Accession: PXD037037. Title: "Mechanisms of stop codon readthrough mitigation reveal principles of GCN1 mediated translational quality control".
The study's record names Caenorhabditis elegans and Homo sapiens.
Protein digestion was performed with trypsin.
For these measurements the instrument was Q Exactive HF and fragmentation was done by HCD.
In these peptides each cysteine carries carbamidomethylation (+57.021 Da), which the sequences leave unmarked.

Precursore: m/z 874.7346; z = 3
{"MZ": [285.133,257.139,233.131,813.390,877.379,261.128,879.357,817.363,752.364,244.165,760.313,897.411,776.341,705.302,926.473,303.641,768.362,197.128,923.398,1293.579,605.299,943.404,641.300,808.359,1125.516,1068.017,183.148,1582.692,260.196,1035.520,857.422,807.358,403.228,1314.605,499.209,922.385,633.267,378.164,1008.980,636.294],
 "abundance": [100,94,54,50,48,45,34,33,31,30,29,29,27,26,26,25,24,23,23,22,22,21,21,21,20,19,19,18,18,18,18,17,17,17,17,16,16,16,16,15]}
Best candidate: EDEDPHRPPTSEELLTAYGYM(+15.99)R
Est. probability: 60%
Observed mass: 2621.182 Da
Labelled peaks:
mz,ion
705.302,y5
776.341,y6
877.379,y7
879.357,b7
760.313,b13^2+
641.300,y5-CH4SO
813.390,y7-CH4SO
926.473,y8-CH4SO
808.359,b14-NH3^2+